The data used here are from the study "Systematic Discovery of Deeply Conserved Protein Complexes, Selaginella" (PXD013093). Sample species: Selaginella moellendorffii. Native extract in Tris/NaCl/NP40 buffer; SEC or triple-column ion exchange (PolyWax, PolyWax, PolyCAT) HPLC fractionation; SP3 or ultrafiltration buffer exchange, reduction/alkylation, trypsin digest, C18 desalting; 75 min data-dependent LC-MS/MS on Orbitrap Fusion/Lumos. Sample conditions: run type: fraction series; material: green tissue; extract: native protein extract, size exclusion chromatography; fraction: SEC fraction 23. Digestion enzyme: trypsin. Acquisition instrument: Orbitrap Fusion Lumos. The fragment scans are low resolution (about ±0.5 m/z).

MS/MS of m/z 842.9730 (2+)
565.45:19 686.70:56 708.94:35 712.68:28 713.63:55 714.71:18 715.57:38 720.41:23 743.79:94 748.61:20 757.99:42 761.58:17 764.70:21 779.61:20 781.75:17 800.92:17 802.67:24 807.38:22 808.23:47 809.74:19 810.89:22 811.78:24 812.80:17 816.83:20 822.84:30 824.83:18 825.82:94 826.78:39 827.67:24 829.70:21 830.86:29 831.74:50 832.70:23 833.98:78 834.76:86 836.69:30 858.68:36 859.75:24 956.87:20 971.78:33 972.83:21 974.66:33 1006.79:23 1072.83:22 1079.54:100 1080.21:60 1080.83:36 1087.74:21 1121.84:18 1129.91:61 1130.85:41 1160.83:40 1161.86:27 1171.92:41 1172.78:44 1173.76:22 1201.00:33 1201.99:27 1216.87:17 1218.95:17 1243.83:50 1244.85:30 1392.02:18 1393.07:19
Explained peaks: y7 858.68 | y8 +I 971.78 | y9 +T 1072.83 | y10 +G 1129.91 | y10++ 565.45 | y11 +A 1201.00 | b15 1392.02 | b10-H2O 809.74 | prec-H2O++ 833.98 | y7 iso1 859.75 | y8 iso1 972.83 | y10 iso1 1130.85 | y11 iso1 1201.99 | b15 iso1 1393.07
Possible sequences:
1) VAVSGAAGTISNHLLFK	90%
Precursor error: +0.4 ppm
Cleavages seen: 6 of 16
Precursor neutral mass: 1683.931 Da